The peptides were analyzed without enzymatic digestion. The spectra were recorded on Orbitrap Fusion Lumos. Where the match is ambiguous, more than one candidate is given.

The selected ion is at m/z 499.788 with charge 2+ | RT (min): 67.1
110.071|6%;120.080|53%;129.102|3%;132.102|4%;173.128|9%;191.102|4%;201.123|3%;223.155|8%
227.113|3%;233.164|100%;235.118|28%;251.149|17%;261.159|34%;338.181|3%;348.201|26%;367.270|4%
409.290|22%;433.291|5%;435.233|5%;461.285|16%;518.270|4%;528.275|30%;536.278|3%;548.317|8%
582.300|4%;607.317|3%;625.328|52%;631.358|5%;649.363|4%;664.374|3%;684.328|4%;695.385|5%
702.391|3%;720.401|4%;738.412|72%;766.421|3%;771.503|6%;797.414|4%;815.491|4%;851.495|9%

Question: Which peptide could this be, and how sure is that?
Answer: {"FLLPGTHTL": "85%"}

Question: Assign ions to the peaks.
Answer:
132.102	y(1)
528.275	y(5)
625.328	y(6)
738.412	y(7)
851.495	y(8)
261.159	b(2)
766.421	b(7)
607.317	y(6)-H2O
720.401	y(7)-H2O
233.164	a(2)
110.071	immonium H
120.080	immonium F

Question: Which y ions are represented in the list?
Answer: y1, y5, y6, y7 and y8.